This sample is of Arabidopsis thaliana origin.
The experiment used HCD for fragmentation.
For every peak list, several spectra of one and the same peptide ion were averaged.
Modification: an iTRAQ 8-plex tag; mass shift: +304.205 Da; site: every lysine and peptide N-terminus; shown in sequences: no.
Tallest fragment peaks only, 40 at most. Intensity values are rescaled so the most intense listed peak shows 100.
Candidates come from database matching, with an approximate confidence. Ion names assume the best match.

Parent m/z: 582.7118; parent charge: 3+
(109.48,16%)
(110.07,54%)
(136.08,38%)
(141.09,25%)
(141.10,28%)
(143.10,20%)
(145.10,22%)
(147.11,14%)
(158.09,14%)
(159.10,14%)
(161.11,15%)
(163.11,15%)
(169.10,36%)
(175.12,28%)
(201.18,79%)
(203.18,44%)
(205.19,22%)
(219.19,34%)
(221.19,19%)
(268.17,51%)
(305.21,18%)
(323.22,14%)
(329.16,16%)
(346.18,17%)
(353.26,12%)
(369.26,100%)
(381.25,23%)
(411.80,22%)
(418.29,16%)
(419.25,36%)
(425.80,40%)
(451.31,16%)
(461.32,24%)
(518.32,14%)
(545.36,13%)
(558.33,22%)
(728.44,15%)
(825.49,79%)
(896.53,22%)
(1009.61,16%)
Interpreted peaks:
  175.12 y1 +R
  346.18 y4 +GGG
  558.33 y6 +IV
  728.44 y8 +AV
  825.49 y9 +P
  896.53 y10 +A
  1009.61 y11 +L
  369.26 b1^2 +K
  425.80 b2^2 +L
  461.32 b3^2 +A
  545.36 b5^2 +PA
  158.09 y1-NH3
  329.16 y4-NH3
  268.17 int PAV
  381.25 int PAVI
  305.21 tag ion
Interpretation: KLAPAVIVGGGR 99%
Modifications: only the fixed ones